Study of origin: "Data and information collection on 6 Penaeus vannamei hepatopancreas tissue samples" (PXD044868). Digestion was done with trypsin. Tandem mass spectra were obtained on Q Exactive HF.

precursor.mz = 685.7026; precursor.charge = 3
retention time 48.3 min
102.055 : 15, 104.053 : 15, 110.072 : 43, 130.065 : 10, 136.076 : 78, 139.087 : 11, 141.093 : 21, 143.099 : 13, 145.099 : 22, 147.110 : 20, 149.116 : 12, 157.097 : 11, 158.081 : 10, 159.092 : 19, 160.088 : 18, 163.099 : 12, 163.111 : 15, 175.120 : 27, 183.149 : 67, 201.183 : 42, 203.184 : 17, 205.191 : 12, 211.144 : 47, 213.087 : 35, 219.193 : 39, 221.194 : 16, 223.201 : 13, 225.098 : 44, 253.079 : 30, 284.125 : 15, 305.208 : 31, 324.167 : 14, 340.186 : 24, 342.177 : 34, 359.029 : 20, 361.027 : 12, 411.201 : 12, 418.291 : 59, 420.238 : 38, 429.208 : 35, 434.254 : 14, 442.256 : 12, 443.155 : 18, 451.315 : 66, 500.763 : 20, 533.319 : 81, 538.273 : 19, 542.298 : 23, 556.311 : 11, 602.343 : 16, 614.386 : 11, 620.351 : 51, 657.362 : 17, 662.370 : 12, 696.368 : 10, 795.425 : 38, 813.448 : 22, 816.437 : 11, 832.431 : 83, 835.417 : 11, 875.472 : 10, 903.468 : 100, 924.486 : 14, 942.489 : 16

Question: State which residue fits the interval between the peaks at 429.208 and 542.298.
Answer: The two peaks differ by 113.090; this matches leucine or isoleucine (L/I), residue mass 113.084.

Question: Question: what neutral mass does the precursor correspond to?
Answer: The neutral mass is 2054.086 Da, from (m/z − 1.00728) × 3.

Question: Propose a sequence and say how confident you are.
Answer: [+304.2054]-IDSPDAPLEGTIISHSV, probability 0.99

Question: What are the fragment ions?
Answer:
- 903.468: b6
- 832.431: b5
- 533.319: b2
- 418.291: b1
- 620.351: b3
- 110.072: H immonium
- 795.425: y8-H2O
- 429.208: y4
- 342.177: y3
- 340.186: internal PLE
- 542.298: y5
- 813.448: y8
- 942.489: y9
- 602.343: b3-H2O
- 102.055: E immonium
- 284.125: internal PDA
- 924.486: y9-H2O
- 324.167: y3-H2O
- 411.201: y4-H2O
- 875.472: a6

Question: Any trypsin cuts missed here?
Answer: No site was missed.

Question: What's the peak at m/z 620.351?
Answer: It is b3 at m/z 620.351: the first 3 residues (IDS), charge 1+.